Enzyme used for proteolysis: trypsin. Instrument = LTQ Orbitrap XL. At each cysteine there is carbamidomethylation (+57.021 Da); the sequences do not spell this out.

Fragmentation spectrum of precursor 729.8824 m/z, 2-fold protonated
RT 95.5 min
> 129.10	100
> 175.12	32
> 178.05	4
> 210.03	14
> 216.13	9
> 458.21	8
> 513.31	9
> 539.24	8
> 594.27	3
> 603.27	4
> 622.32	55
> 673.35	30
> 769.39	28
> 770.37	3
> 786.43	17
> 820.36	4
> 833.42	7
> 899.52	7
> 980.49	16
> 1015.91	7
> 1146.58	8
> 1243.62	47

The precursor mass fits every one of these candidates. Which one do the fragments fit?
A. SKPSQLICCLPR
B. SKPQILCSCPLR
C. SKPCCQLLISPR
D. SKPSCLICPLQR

Answer: D, SKPSCLICPLQR. b and y ions that find a matching peak: 5 for A, 5 for B, 5 for C and 9 for D.

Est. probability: 99%
Assignments:
622.32 y10^2
1243.62 y10
175.12 y1
673.35 b6
769.39 b7-NH3
786.43 b7
216.13 b2
513.31 y4
1146.58 y9
458.21 int. PSCL
899.52 y7